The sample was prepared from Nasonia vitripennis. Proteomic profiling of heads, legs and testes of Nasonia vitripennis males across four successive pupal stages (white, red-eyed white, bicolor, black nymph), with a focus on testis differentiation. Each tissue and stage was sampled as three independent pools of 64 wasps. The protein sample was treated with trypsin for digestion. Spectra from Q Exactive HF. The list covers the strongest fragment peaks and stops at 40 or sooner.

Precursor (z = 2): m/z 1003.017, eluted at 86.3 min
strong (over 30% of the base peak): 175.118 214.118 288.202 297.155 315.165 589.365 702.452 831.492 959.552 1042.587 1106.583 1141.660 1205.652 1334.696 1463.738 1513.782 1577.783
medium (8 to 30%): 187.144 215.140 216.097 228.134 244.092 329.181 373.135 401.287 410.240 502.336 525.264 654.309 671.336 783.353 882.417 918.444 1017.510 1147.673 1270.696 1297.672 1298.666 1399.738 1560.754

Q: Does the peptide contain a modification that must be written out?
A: Yes, as follows: oxidation on M9.

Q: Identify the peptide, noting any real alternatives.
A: VNTLNEEVM[Oxidation]QEISTILR (prob. 0.99)

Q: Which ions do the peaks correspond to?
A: 175.118 is y1; 288.202 is y2; 401.287 is y3; 502.336 is y4; 589.365 is y5; 702.452 is y6; 831.492 is y7; 959.552 is y8; 1106.583 is y9; 1205.652 is y10; 1334.696 is y11; 1463.738 is y12; 1577.783 is y13; 214.118 is b2; 315.165 is b3; 671.336 is b6; 1042.587 is y9-CH4SO; 1141.660 is y10-CH4SO; 1270.696 is y11-CH4SO; 1399.738 is y12-CH4SO; 1513.782 is y13-CH4SO; 1560.754 is y13-NH3; 297.155 is b3-H2O; 410.240 is b4-H2O; 525.264 is b5-NH3; 654.309 is b6-NH3; 783.353 is b7-NH3; 882.417 is b8-NH3; 187.144 is internal TL-CO; 215.140 is internal TL; 216.097 is internal NT; 228.134 is internal LN; 244.092 is internal NE; 329.181 is internal NTL; 373.135 is internal NEE

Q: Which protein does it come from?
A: Trifunctional enzyme subunit alpha, mitochondrial (A0A7M7GF85), residues 62 to 78.

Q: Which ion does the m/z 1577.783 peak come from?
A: The peak at m/z 1577.783 is assigned to y13, which represents the last 13 residues (NEEVMQEISTILR), charge 1+.

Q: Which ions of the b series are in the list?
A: b2, b3 and b6.

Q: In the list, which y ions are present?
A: y1, y2, y3, y4, y5, y6, y7, y8, y9, y10, y11, y12 and y13.